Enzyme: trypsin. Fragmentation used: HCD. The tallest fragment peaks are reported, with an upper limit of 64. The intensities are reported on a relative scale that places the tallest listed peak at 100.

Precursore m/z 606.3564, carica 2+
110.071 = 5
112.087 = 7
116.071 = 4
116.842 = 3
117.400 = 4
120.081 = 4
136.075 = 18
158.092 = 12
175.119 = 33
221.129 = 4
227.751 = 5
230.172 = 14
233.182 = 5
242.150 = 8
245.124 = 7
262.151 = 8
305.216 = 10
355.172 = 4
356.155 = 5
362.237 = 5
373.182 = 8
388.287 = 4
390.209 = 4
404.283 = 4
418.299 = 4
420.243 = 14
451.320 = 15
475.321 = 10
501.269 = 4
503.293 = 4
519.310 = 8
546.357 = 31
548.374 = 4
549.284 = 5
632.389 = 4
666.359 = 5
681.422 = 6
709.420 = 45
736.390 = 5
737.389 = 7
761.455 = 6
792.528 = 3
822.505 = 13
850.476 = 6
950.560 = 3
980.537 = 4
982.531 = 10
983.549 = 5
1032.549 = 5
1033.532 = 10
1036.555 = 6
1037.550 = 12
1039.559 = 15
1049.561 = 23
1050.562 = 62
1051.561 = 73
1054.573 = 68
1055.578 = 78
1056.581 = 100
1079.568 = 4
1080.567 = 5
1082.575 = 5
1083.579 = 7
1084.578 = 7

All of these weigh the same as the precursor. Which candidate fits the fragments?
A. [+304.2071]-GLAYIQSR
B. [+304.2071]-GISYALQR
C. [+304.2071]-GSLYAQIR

A = [+304.2071]-GLAYIQSR. Totals of matched b and y ions: 13 for A, 5 for B and 3 for C.

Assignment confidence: almost certain, 99%
Annotation:
mz,ion
709.420,b4
175.119,y1
546.357,b3
136.075,imm. Y
822.505,b5
158.092,y1-NH3
305.216,whole tag
475.321,b2
373.182,y3-NH3
262.151,y2
737.389,y6
245.124,y2-NH3
112.087,imm. R-NH3
681.422,a4
850.476,y7
362.237,b1
666.359,y5
503.293,y4
390.209,y3
950.560,b6